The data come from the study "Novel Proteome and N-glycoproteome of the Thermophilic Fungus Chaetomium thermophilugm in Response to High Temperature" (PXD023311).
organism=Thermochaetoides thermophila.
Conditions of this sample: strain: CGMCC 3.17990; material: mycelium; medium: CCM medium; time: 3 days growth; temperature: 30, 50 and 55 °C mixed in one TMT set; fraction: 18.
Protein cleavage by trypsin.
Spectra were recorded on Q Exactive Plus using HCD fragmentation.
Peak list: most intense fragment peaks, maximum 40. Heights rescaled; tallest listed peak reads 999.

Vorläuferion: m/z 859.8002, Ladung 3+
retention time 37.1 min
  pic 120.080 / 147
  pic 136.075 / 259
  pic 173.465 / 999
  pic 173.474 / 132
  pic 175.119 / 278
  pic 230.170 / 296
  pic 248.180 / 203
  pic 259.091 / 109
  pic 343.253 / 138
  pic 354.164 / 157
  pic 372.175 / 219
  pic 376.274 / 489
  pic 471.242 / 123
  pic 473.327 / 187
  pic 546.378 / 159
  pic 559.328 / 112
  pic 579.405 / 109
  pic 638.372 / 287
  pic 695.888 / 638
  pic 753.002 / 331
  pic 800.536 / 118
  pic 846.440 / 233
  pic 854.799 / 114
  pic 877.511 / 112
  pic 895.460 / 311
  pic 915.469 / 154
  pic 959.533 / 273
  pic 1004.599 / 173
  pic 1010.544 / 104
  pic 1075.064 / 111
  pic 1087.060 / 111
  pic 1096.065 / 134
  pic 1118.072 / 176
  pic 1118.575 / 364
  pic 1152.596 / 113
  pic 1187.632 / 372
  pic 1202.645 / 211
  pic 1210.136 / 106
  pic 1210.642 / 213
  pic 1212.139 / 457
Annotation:
120.080  imm F
175.119  y1
230.170  intact tag
343.253  b1
354.164  IEE-H2O internal
372.175  IEE internal
471.242  EILD internal
559.328  b3
638.372  y10(2+)
695.888  y11(2+)
846.440  b6
877.511  y7
915.469  b14(2+)
1087.060  b17-H2O(2+)
1096.065  b17(2+)
1118.072  y19(2+)
1118.575  y19(2+) 13C
1187.632  b9
First choice: [TMT6plex]-LSEASEILDDRIEEFITLVR, probability 99%
Modified residues: a TMT 6/10/11-plex tag on the N-terminus | Calculated mass: 2576.3900 Da | Mass error: -4.4 ppm | Share of listed intensity explained: 43% | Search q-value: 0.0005 | Observed mass: 2576.379 Da